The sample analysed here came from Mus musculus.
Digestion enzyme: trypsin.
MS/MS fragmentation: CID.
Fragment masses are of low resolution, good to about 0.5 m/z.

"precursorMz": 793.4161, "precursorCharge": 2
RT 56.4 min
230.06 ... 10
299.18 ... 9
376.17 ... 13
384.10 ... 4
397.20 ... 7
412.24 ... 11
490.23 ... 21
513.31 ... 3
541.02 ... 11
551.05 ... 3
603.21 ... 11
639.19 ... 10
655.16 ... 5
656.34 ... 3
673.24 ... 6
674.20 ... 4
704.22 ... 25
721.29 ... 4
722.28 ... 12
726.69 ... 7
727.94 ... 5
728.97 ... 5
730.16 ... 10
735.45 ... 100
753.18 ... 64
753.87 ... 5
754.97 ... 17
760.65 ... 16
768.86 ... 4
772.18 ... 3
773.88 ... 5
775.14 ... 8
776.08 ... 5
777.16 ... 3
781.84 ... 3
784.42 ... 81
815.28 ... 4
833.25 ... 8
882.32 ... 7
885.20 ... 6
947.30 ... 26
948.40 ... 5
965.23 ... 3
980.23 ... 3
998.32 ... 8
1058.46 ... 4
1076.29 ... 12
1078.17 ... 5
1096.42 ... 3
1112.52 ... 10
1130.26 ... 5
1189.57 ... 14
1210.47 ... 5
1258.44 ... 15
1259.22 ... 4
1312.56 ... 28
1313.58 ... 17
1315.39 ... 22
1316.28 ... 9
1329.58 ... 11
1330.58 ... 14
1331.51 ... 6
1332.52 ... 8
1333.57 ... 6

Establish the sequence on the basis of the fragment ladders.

From precursor m/z 793.4161 and charge 2+, the neutral mass comes to 1584.818 Da.

y series, reading in from the C-terminus, initial value water plus a proton (19.018):
y1 376.17: +357.15 = K(+229.16)
y2 490.23: +114.06 = N
y3 603.21: +112.98 = L/I
y4 704.22: +101.01 = T
y5 833.25: +129.03 = E
y6 947.30: +114.05 = N
y7 1076.29: +128.99 = E
y8 1189.57: +113.28 = L/I
Mass difference, last y ion to MH+: 396.25 = an unresolved gap

From a start of one proton (1.007), the b ions read from the N-terminal end:
b 397.20: +396.19 = an unresolved gap
b 639.19: +241.99 = possibly E + L/I, or N + Q (order not shown)
b 753.18: +113.99 = N
b 882.32: +129.14 = E
b 1096.42: +214.10 = possibly D + V, or L/I + T (order not shown)
b 1210.47: +114.05 = N
From the last b ion to the whole peptide (MH+ - H2O): 357.34 = K(+229.16)

These steps get as far as {396.19}LENETLNK[TMT6plex], leaving the gaps open. L = Leu or Ile.

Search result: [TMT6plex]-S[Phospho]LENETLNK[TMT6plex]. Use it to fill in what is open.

396.19 = [TMT6plex]-S[Phospho] (calculated 396.161)
Whole peptide: calculated 1584.817 Da, measured 1584.818.

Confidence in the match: 99%
Peak labels: 376.17 y1, 490.23 y2, 603.21 y3, 704.22 y4, 833.25 y5, 947.30 y6, 1076.29 y7, 1189.57 y8, 397.20 b1, 639.19 b3, 753.18 b4, 882.32 b5, 1096.42 b7, 1210.47 b8, 815.28 y5-H2O, 1058.46 y7-H2O, 412.24 b2-H3PO4, 541.02 b3-H3PO4, 655.16 b4-H3PO4, 885.20 b6-H3PO4, 965.23 b6-H2O, 998.32 b7-H3PO4, 1112.52 b8-H3PO4, 784.42 precursor-H2O^2, 948.40 y6 iso1